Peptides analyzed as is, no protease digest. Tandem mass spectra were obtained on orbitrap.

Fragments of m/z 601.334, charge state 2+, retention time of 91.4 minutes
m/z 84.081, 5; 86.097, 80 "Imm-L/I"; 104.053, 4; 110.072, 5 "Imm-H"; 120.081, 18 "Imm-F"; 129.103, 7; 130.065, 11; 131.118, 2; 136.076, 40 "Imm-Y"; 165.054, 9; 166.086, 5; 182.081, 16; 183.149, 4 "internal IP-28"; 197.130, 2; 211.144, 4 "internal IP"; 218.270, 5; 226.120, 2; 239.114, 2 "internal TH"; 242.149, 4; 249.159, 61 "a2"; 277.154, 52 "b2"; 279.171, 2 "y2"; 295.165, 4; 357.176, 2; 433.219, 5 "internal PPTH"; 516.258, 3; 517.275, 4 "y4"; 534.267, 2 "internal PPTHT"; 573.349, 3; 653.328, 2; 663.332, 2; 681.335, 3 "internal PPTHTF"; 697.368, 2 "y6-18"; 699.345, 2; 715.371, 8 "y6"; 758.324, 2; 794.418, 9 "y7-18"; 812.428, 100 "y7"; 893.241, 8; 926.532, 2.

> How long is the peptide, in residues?
The peptide has 10 residues.

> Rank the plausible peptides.
LYIPPTHTFL (confidence 99%)

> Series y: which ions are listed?
y2, y4, y6 and y7.

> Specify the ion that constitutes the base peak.
The peak at m/z 812.428 is assigned to y7, which represents the last 7 residues (PPTHTFL), charge 1+.